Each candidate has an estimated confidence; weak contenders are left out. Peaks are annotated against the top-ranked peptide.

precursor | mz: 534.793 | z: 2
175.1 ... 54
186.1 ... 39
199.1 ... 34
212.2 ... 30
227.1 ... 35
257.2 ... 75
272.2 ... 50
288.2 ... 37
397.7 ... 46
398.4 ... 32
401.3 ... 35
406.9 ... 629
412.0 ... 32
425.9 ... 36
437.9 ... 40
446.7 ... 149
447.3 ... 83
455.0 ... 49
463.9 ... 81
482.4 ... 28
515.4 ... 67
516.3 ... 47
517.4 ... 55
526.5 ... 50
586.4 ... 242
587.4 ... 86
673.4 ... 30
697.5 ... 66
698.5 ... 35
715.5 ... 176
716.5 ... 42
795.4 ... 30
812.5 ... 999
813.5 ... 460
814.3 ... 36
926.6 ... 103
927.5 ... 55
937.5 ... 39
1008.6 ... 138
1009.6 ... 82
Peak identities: y1 at 175.1, y2 at 288.2, y3 at 401.3, y4 at 515.4, y5 at 586.4, y6 at 715.5, y7 at 812.5, y7 2+ at 406.9, y8 at 926.6, y8 2+ at 463.9, b3 at 257.2, y6-H2O at 697.5, y7-NH3 at 795.4, y5 iso1 at 587.4, y6 iso1 at 716.5, y7 iso1 at 813.5, y8 iso1 at 927.5
ID: AANPEANIIR (confident, 99%)
Mods: none
Chemical formula: C45H77N15O15
Calculated mass: 1067.5724 Da
Precursor neutral mass: 1067.571 Da

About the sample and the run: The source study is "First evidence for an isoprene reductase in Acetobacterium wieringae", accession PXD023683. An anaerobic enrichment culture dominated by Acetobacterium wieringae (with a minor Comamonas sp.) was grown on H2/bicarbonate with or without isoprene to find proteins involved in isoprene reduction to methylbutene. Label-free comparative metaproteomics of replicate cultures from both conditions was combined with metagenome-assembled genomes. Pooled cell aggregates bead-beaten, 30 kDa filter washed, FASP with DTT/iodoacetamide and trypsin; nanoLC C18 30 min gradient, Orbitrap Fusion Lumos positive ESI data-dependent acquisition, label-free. The sample: organism: enrichment culture (Acetobacterium wieringae and Comamonas sp.); material: cells; medium: H2/bicarbonate minimal medium; treatment: isoprene; time: 10 days. Enzyme used for proteolysis: trypsin. Acquisition details: instrument Orbitrap Fusion Lumos, fragmentation HCD. Expect fragment mass errors of up to 0.5 m/z.